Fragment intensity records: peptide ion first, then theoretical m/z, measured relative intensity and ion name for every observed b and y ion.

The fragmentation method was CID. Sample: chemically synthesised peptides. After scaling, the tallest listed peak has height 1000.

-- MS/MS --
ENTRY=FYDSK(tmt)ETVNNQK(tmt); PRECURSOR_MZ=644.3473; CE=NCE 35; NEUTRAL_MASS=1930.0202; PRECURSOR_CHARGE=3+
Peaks
mz 252.671 intens 20 = y2 2+
mz 309.692 intens 40 = y3 2+
mz 311.139 intens 60 = b2
mz 366.714 intens 180 = y4 2+
mz 376.276 intens 610 = y1
mz 416.248 intens 100 = y5 2+
mz 426.166 intens 110 = b3
mz 466.772 intens 60 = y6 2+
mz 500.253 intens 100 = b6 2+
mz 504.334 intens 480 = y2
mz 513.198 intens 260 = b4
mz 531.293 intens 80 = y7 2+
mz 550.777 intens 180 = b7 2+
mz 600.311 intens 760 = b8 2+
mz 618.377 intens 540 = y3
mz 657.332 intens 140 = b9 2+
mz 709.922 intens 50 = y8 2+
mz 714.354 intens 140 = b10 2+
mz 732.420 intens 1000 = y4
mz 753.438 intens 180 = y9 2+
mz 778.383 intens 250 = b11 2+
mz 810.951 intens 110 = y10 2+
mz 831.489 intens 210 = y5
mz 870.456 intens 60 = b5
mz 892.483 intens 20 = y11 2+
mz 932.536 intens 50 = y6
mz 999.498 intens 80 = b6
mz 1061.579 intens 30 = y7
mz 1100.546 intens 60 = b7
mz 1199.615 intens 100 = b8

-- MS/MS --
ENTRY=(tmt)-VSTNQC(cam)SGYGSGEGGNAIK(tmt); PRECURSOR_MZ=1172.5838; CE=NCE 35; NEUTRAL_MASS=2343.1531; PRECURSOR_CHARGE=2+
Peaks
mz 329.239 intens 50 = b1
mz 376.276 intens 580 = y1
mz 416.271 intens 90 = b2
mz 489.360 intens 280 = y2
mz 517.318 intens 100 = b3
mz 559.804 intens 20 = y10 2+
mz 560.397 intens 240 = y3
mz 631.361 intens 240 = b4
mz 641.335 intens 10 = y11 2+
mz 674.440 intens 100 = y4
mz 713.362 intens 10 = y13 2+
mz 731.461 intens 210 = y5
mz 759.420 intens 330 = b5
mz 788.483 intens 800 = y6
mz 793.378 intens 20 = y14 2+
mz 857.407 intens 30 = y15 2+
mz 914.428 intens 90 = y16 2+
mz 917.525 intens 120 = y7
mz 919.451 intens 350 = b6
mz 964.952 intens 20 = y17 2+
mz 974.547 intens 400 = y8
mz 1006.482 intens 300 = b7
mz 1008.468 intens 90 = y18 2+
mz 1061.579 intens 300 = y9
mz 1063.504 intens 300 = b8
mz 1118.600 intens 1000 = y10
mz 1226.567 intens 550 = b9
mz 1281.664 intens 210 = y11
mz 1283.589 intens 240 = b10
mz 1338.685 intens 370 = y12
mz 1370.621 intens 270 = b11
mz 1425.717 intens 410 = y13
mz 1427.642 intens 160 = b12
mz 1556.685 intens 600 = b13
mz 1585.748 intens 330 = y14
mz 1613.706 intens 90 = b14
mz 1670.728 intens 60 = b15
mz 1713.806 intens 100 = y15
mz 1784.771 intens 160 = b16
mz 1827.849 intens 140 = y16
mz 1855.808 intens 230 = b17
mz 1928.897 intens 40 = y17
mz 1968.892 intens 320 = b18

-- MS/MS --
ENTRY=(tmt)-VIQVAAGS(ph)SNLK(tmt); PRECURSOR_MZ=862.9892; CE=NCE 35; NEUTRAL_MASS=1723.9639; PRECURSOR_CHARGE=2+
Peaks
mz 329.239 intens 270 = b1
mz 376.276 intens 1000 = y1
mz 442.323 intens 310 = b2
mz 457.731 intens 40 = y6 2+
mz 489.360 intens 220 = y2
mz 570.381 intens 560 = b3
mz 578.302 intens 20 = y9 2+
mz 603.403 intens 180 = y3
mz 642.332 intens 80 = y10 2+
mz 669.450 intens 630 = b4
mz 690.435 intens 750 = y4
mz 698.874 intens 40 = y11 2+
mz 740.487 intens 640 = b5
mz 811.524 intens 520 = b6
mz 868.545 intens 60 = b7
mz 914.455 intens 110 = y6
mz 985.492 intens 190 = y7
mz 1035.544 intens 40 = b8
mz 1056.529 intens 320 = y8
mz 1122.576 intens 20 = b9
mz 1155.597 intens 120 = y9
mz 1236.619 intens 60 = b10
mz 1283.656 intens 40 = y10
mz 1349.703 intens 260 = b11
mz 1396.740 intens 130 = y11

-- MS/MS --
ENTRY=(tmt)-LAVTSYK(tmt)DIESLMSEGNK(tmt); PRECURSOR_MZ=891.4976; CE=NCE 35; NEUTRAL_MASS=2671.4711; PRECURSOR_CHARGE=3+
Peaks
mz 343.254 intens 140 = b1
mz 376.276 intens 160 = y1
mz 414.291 intens 120 = b2
mz 490.319 intens 70 = y2
mz 513.360 intens 140 = b3
mz 547.340 intens 240 = y3
mz 611.384 intens 50 = b7 2+
mz 612.311 intens 40 = y9 2+
mz 614.407 intens 60 = b4
mz 668.853 intens 1000 = y10 2+
mz 676.383 intens 130 = y4
mz 701.440 intens 50 = b5
mz 725.440 intens 180 = b9 2+
mz 726.366 intens 50 = y11 2+
mz 763.415 intens 320 = y5
mz 789.961 intens 570 = b10 2+
mz 833.477 intens 320 = b11 2+
mz 864.503 intens 110 = b6
mz 894.455 intens 30 = y6
mz 904.995 intens 50 = y12 2+
mz 955.539 intens 300 = b13 2+
mz 986.527 intens 60 = y13 2+
mz 999.055 intens 60 = b14 2+
mz 1007.539 intens 90 = y7
mz 1030.043 intens 130 = y14 2+
mz 1063.576 intens 210 = b15 2+
mz 1080.567 intens 300 = y15 2+
mz 1092.087 intens 80 = b16 2+
mz 1094.571 intens 220 = y8
mz 1130.101 intens 100 = y16 2+
mz 1149.109 intens 160 = b17 2+
mz 1165.619 intens 380 = y17 2+
mz 1221.761 intens 90 = b7
mz 1223.614 intens 140 = y9
mz 1336.698 intens 240 = y10
mz 1449.872 intens 20 = b9
mz 1451.725 intens 40 = y11
mz 1578.914 intens 30 = b10

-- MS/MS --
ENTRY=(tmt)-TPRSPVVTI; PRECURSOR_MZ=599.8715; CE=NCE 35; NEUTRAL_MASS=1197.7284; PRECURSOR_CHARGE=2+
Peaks
mz 233.150 intens 146 = y2
mz 331.218 intens 208 = b1
mz 332.218 intens 62 = y3
mz 336.206 intens 42 = b4 2+
mz 384.732 intens 21 = b5 2+
mz 434.266 intens 250 = b6 2+
mz 483.800 intens 708 = b7 2+
mz 528.339 intens 83 = y5
mz 534.324 intens 1000 = b8 2+
mz 584.372 intens 146 = b3
mz 671.404 intens 62 = b4
mz 867.525 intens 167 = b6
mz 868.525 intens 583 = y8
mz 966.593 intens 333 = b7
mz 1067.641 intens 42 = b8

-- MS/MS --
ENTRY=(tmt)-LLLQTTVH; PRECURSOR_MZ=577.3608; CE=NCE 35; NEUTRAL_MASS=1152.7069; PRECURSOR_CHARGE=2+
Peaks
mz 255.145 intens 120 = y2
mz 343.254 intens 70 = b1
mz 356.193 intens 70 = y3
mz 406.237 intens 10 = y7 2+
mz 456.338 intens 110 = b2
mz 457.241 intens 120 = y4
mz 569.422 intens 240 = b3
mz 585.299 intens 10 = y5
mz 697.481 intens 230 = b4
mz 698.383 intens 120 = y6
mz 798.529 intens 150 = b5
mz 811.467 intens 70 = y7
mz 899.576 intens 410 = b6
mz 998.645 intens 1000 = b7

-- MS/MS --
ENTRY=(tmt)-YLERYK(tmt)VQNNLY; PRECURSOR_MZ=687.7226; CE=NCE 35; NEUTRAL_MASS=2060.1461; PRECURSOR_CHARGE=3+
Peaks
mz 295.165 intens 36 = y2
mz 393.234 intens 107 = b1
mz 396.234 intens 107 = b4 2+
mz 477.766 intens 71 = b5 2+
mz 506.318 intens 71 = b2
mz 635.360 intens 286 = b3
mz 656.395 intens 214 = b6 2+
mz 705.929 intens 143 = b7 2+
mz 713.904 intens 464 = y9 2+
mz 769.958 intens 214 = b8 2+
mz 778.425 intens 71 = y10 2+
mz 826.980 intens 250 = b9 2+
mz 834.967 intens 250 = y11 2+
mz 884.001 intens 1000 = b10 2+
mz 940.543 intens 107 = b11 2+
mz 954.525 intens 464 = b5

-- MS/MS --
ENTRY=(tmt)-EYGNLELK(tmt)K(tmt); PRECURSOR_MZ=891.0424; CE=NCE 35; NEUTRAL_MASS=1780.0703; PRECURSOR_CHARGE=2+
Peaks
mz 359.213 intens 286 = b1
mz 376.276 intens 500 = y1
mz 522.276 intens 214 = b2
mz 579.298 intens 143 = b3
mz 630.408 intens 214 = y7 2+
mz 693.341 intens 428 = b4
mz 703.408 intens 714 = b8 2+
mz 711.940 intens 857 = y8 2+
mz 733.534 intens 500 = y2
mz 806.425 intens 428 = b5
mz 846.618 intens 1000 = y3
mz 935.467 intens 786 = b6
mz 975.660 intens 500 = y4
mz 1048.551 intens 286 = b7
mz 1088.744 intens 214 = y5
mz 1202.787 intens 143 = y6
mz 1259.809 intens 428 = y7
mz 1405.809 intens 571 = b8
mz 1422.872 intens 571 = y8

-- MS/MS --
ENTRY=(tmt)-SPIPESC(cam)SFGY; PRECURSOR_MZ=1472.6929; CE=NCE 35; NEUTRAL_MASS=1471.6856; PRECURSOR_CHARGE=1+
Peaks
mz 527.339 intens 430 = b3
mz 633.234 intens 10 = y5
mz 720.266 intens 40 = y6
mz 753.434 intens 300 = b5
mz 840.466 intens 120 = b6
mz 946.361 intens 1000 = y8
mz 1000.497 intens 190 = b7
mz 1059.445 intens 80 = y9
mz 1087.529 intens 230 = b8
mz 1156.498 intens 550 = y10
mz 1234.598 intens 470 = b9
mz 1291.619 intens 510 = b10

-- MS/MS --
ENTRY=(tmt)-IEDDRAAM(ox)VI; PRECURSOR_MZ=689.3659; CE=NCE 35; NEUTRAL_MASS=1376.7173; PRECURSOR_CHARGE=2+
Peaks
mz 429.730 intens 83 = b5 2+
mz 472.297 intens 83 = b2
mz 574.284 intens 167 = b8 2+
mz 587.324 intens 1000 = b3
mz 623.819 intens 250 = b9 2+
mz 676.381 intens 167 = y6
mz 702.351 intens 250 = b4
mz 791.408 intens 583 = y7

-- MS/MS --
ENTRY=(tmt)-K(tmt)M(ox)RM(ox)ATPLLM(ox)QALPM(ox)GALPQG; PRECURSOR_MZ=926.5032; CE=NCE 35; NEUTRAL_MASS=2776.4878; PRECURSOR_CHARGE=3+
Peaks
mz 301.151 intens 110 = y3
mz 414.235 intens 20 = y4
mz 605.346 intens 20 = b6 2+
mz 766.956 intens 20 = b9 2+
mz 786.381 intens 140 = y8
mz 840.474 intens 30 = b10 2+
mz 899.466 intens 30 = y9
mz 904.503 intens 10 = b11 2+
mz 940.022 intens 50 = b12 2+
mz 996.564 intens 520 = b13 2+
mz 1118.608 intens 30 = b15 2+
mz 1147.119 intens 20 = b16 2+
mz 1182.637 intens 150 = b17 2+
mz 1209.685 intens 20 = b6
mz 1239.179 intens 1000 = b18 2+